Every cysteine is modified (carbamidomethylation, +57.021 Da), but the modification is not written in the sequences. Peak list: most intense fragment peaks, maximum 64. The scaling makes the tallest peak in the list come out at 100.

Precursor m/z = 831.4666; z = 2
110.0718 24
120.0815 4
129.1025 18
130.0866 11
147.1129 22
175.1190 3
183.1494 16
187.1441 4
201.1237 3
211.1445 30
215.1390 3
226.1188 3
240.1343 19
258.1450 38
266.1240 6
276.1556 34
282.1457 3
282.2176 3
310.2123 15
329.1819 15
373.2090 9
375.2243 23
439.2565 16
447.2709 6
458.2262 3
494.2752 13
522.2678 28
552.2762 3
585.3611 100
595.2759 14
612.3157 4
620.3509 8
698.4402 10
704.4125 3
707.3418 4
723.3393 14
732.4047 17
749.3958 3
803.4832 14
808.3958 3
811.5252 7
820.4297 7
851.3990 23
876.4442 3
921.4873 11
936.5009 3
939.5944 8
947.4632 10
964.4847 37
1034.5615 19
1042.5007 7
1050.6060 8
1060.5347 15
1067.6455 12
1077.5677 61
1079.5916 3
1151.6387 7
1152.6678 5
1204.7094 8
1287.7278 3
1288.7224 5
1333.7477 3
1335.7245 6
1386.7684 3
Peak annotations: y1+ +K = 147.11; y2+ +E = 276.16; y3+ +V = 375.22; y5+ +PL = 585.36; y6+ +I = 698.44; y7+ +L = 811.53; y8+ +Q = 939.59; y9+ +Q = 1067.65; y10+ +H = 1204.71; y11+ +E = 1333.75; b2+ +(carb)-TL = 258.15; b3+ +A = 329.18; b4+ +E = 458.23; b6+ +HQ = 723.34; b7+ +Q = 851.40; b8+ +L = 964.48; b9+ +I = 1077.57; b12+ +PLV = 1386.77; y1-H2O+ = 129.10; y1-NH3+ = 130.09; b2-H2O+ = 240.13; b8-NH3+ = 947.46; b9-NH3+ = 1060.53; int. IP-CO = 183.15; int. IP = 211.14; int. HQ = 266.12; int. PLV = 310.21; int. PLVE = 439.26; Imm-H = 110.07
ID: (carb)-TLAEHQQLIPLVEK (firm)
Modifications: carbamylation on the N-terminus
Theoretical neutral mass: 1660.9148 Da
Error: +2.3 ppm
Share of listed intensity explained: 72%
Protein match: Ubiquitin carboxyl-terminal hydrolase isozyme L5 (UCHL5, Q9Y5K5)
Observed mass: 1660.919 Da

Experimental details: The origin of the sample is Homo sapiens. The sample: strain: HEK293T; material: cells; method: Q Exactive, data-dependent MS/MS. Peptides were generated by digestion with trypsin. The method of fragmentation was HCD.